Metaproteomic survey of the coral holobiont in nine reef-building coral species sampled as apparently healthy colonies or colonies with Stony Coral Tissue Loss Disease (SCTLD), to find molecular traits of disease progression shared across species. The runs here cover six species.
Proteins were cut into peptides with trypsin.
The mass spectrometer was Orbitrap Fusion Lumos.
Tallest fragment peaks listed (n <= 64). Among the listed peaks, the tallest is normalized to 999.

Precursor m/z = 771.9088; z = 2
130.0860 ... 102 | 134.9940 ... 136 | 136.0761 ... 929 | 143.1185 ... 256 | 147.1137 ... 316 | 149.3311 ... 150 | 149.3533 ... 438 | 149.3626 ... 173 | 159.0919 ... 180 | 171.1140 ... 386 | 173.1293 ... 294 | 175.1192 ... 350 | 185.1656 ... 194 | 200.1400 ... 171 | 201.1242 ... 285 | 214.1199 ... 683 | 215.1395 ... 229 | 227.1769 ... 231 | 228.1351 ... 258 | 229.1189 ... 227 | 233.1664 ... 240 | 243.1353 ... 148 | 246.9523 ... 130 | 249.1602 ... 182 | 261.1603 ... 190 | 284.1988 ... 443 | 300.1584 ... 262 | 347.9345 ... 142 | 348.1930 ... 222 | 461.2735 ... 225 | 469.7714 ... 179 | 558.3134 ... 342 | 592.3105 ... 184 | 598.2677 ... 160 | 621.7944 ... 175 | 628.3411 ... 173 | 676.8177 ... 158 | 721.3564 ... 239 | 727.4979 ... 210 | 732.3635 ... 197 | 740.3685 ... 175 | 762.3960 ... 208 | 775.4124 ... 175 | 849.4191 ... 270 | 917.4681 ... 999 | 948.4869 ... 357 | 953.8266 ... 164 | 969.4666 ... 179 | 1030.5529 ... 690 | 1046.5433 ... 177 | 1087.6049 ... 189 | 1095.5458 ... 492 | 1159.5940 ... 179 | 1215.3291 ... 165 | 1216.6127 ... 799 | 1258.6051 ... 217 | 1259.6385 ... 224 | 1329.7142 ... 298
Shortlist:
1. VNLGEIFPDFHVR [near certain]
Modifications: none
Formula: C72H107N19O19
Calculated monoisotopic mass: 1541.7991 Da
Bonds covered: 7 of 12
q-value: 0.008
Observed mass: 1541.803 Da
Interpreted peaks: 175.1192 [y1], 214.1199 [b2], 300.1584 [int LGE], 558.3134 [y4], 917.4681 [y7], 1030.5529 [y8], 1159.5940 [y9], 1216.6127 [y10], 1329.7142 [y11]